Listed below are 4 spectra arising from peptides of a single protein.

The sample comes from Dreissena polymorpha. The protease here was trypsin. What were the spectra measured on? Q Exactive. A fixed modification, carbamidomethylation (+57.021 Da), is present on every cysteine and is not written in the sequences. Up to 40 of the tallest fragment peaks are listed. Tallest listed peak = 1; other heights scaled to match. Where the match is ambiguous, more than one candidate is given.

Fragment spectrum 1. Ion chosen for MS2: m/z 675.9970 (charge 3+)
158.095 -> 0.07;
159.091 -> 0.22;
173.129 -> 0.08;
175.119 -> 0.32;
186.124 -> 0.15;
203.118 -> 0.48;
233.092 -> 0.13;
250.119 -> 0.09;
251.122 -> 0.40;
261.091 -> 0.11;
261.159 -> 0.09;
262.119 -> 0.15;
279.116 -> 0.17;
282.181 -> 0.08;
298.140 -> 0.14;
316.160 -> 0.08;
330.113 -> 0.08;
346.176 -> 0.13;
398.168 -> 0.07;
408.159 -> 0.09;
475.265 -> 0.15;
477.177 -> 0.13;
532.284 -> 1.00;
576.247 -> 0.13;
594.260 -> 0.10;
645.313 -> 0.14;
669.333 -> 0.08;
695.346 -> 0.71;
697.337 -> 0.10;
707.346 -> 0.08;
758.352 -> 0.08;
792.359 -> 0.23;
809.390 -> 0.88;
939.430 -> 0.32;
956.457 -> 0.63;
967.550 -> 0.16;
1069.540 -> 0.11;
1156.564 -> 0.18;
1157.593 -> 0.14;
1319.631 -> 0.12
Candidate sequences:
1. FMESVIYSLFNYGSNVR | confident
Explained peaks:
158.095 -> 0.07 ?;
159.091 -> 0.22 ?;
173.129 -> 0.08 ?;
175.119 -> 0.32 y1;
186.124 -> 0.15 ?;
203.118 -> 0.48 ?;
233.092 -> 0.13 ?;
250.119 -> 0.09 ?;
251.122 -> 0.40 a2;
261.091 -> 0.11 int. ME;
261.159 -> 0.09 int. LF;
262.119 -> 0.15 int. FN;
279.116 -> 0.17 b2;
282.181 -> 0.08 ?;
298.140 -> 0.14 ?;
316.160 -> 0.08 ?;
330.113 -> 0.08 ?;
346.176 -> 0.13 ?;
398.168 -> 0.07 ?;
408.159 -> 0.09 b3;
475.265 -> 0.15 y4;
477.177 -> 0.13 b4-H2O;
532.284 -> 1.00 y5;
576.247 -> 0.13 b5-H2O;
594.260 -> 0.10 b5;
645.313 -> 0.14 ?;
669.333 -> 0.08 ?;
695.346 -> 0.71 y6;
697.337 -> 0.10 ?;
707.346 -> 0.08 b6;
758.352 -> 0.08 ?;
792.359 -> 0.23 y7-NH3;
809.390 -> 0.88 y7;
939.430 -> 0.32 b8-H2O;
956.457 -> 0.63 y8;
967.550 -> 0.16 ?;
1069.540 -> 0.11 y9;
1156.564 -> 0.18 y10;
1157.593 -> 0.14 ?;
1319.631 -> 0.12 y11

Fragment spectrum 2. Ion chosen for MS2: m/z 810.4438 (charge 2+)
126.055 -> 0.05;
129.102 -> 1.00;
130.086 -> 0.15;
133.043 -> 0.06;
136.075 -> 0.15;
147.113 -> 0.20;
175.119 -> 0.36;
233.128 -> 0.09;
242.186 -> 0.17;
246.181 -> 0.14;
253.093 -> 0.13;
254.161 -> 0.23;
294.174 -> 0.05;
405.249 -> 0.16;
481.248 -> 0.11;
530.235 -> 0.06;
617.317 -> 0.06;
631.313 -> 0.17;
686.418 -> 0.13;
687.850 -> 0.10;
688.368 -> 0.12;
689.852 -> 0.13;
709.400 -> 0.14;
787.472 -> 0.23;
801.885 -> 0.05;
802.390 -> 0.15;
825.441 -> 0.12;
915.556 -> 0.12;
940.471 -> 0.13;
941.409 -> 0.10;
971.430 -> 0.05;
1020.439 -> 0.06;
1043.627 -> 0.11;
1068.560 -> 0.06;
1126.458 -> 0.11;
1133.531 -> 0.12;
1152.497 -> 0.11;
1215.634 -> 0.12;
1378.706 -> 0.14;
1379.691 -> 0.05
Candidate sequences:
1. LKYFKDHEAEIVK | confident
Explained peaks:
126.055 -> 0.05 ?;
129.102 -> 1.00 y1-H2O;
130.086 -> 0.15 y1-NH3;
133.043 -> 0.06 ?;
136.075 -> 0.15 imm(Y);
147.113 -> 0.20 y1;
175.119 -> 0.36 ?;
233.128 -> 0.09 ?;
242.186 -> 0.17 b2;
246.181 -> 0.14 y2;
253.093 -> 0.13 ?;
254.161 -> 0.23 ?;
294.174 -> 0.05 ?;
405.249 -> 0.16 b3;
481.248 -> 0.11 ?;
530.235 -> 0.06 ?;
617.317 -> 0.06 ?;
631.313 -> 0.17 b10 2+;
686.418 -> 0.13 ?;
687.850 -> 0.10 b11 2+;
688.368 -> 0.12 ?;
689.852 -> 0.13 y11 2+;
709.400 -> 0.14 ?;
787.472 -> 0.23 ?;
801.885 -> 0.05 ?;
802.390 -> 0.15 ?;
825.441 -> 0.12 y7;
915.556 -> 0.12 ?;
940.471 -> 0.13 y8;
941.409 -> 0.10 ?;
971.430 -> 0.05 ?;
1020.439 -> 0.06 ?;
1043.627 -> 0.11 ?;
1068.560 -> 0.06 y9;
1126.458 -> 0.11 ?;
1133.531 -> 0.12 ?;
1152.497 -> 0.11 ?;
1215.634 -> 0.12 y10;
1378.706 -> 0.14 y11;
1379.691 -> 0.05 ?

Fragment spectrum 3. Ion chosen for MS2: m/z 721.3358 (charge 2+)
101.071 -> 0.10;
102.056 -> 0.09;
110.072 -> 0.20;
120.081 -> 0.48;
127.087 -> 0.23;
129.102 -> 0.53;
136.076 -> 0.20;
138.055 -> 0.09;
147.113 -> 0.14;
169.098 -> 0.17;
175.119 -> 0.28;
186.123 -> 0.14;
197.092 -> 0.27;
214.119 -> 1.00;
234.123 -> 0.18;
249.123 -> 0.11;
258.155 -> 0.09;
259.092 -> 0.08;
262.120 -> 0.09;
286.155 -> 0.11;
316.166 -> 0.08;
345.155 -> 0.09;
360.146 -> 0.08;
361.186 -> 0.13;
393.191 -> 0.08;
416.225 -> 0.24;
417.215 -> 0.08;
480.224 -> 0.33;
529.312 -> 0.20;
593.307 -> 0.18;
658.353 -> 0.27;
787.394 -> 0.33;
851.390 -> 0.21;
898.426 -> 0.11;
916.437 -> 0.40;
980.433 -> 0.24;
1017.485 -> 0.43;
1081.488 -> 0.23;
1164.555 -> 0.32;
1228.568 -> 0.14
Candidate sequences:
1. VNFTEEEISAM[Oxidation]R | confident
Explained peaks:
101.071 -> 0.10 ?;
102.056 -> 0.09 imm(E);
110.072 -> 0.20 ?;
120.081 -> 0.48 imm(F);
127.087 -> 0.23 ?;
129.102 -> 0.53 ?;
136.076 -> 0.20 ?;
138.055 -> 0.09 ?;
147.113 -> 0.14 ?;
169.098 -> 0.17 ?;
175.119 -> 0.28 y1;
186.123 -> 0.14 a2;
197.092 -> 0.27 b2-NH3;
214.119 -> 1.00 b2;
234.123 -> 0.18 int. NF-CO;
249.123 -> 0.11 int. FT;
258.155 -> 0.09 y2-CH4SO;
259.092 -> 0.08 int. EE;
262.120 -> 0.09 int. NF;
286.155 -> 0.11 ?;
316.166 -> 0.08 ?;
345.155 -> 0.09 ?;
360.146 -> 0.08 ?;
361.186 -> 0.13 b3;
393.191 -> 0.08 y3;
416.225 -> 0.24 y4-CH4SO;
417.215 -> 0.08 ?;
480.224 -> 0.33 y4;
529.312 -> 0.20 y5-CH4SO;
593.307 -> 0.18 y5;
658.353 -> 0.27 y6-CH4SO;
787.394 -> 0.33 y7-CH4SO;
851.390 -> 0.21 y7;
898.426 -> 0.11 ?;
916.437 -> 0.40 y8-CH4SO;
980.433 -> 0.24 y8;
1017.485 -> 0.43 y9-CH4SO;
1081.488 -> 0.23 y9;
1164.555 -> 0.32 y10-CH4SO;
1228.568 -> 0.14 ?

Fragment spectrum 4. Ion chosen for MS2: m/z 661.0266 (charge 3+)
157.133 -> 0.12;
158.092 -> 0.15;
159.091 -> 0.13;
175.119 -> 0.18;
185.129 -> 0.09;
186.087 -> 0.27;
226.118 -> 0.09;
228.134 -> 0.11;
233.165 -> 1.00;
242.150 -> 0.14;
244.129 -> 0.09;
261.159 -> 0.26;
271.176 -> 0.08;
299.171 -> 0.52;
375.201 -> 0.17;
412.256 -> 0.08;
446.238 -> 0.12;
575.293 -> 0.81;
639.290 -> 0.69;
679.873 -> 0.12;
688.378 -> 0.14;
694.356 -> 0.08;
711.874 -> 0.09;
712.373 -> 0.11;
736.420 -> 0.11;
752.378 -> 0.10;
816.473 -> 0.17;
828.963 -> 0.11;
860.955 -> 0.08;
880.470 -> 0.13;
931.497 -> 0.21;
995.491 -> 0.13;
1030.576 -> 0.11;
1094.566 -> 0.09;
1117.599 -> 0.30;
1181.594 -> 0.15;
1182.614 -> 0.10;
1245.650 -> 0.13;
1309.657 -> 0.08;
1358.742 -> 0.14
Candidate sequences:
1. FLNAILQSVDKIPYGM[Oxidation]R | confident
Explained peaks:
157.133 -> 0.12 int. AI-CO;
158.092 -> 0.15 y1-NH3;
159.091 -> 0.13 ?;
175.119 -> 0.18 y1;
185.129 -> 0.09 int. AI;
186.087 -> 0.27 int. NA;
226.118 -> 0.09 ?;
228.134 -> 0.11 int. LN;
233.165 -> 1.00 a2;
242.150 -> 0.14 int. LQ;
244.129 -> 0.09 int. DK;
261.159 -> 0.26 b2;
271.176 -> 0.08 ?;
299.171 -> 0.52 int. LNA;
375.201 -> 0.17 b3;
412.256 -> 0.08 int. LNAI;
446.238 -> 0.12 b4;
575.293 -> 0.81 y5-CH4SO;
639.290 -> 0.69 y5;
679.873 -> 0.12 y12-CH4SO 2+;
688.378 -> 0.14 y6-CH4SO;
694.356 -> 0.08 ?;
711.874 -> 0.09 y12 2+;
712.373 -> 0.11 y12 2+ M+1;
736.420 -> 0.11 ?;
752.378 -> 0.10 y6;
816.473 -> 0.17 y7-CH4SO;
828.963 -> 0.11 ?;
860.955 -> 0.08 y15 2+;
880.470 -> 0.13 y7;
931.497 -> 0.21 y8-CH4SO;
995.491 -> 0.13 y8;
1030.576 -> 0.11 ?;
1094.566 -> 0.09 y9;
1117.599 -> 0.30 y10-CH4SO;
1181.594 -> 0.15 y10;
1182.614 -> 0.10 ?;
1245.650 -> 0.13 y11-CH4SO;
1309.657 -> 0.08 y11;
1358.742 -> 0.14 y12-CH4SO

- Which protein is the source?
  Ras GTPase-activating-like protein IQGAP1 (DPMN_106592, A0A9D4K591).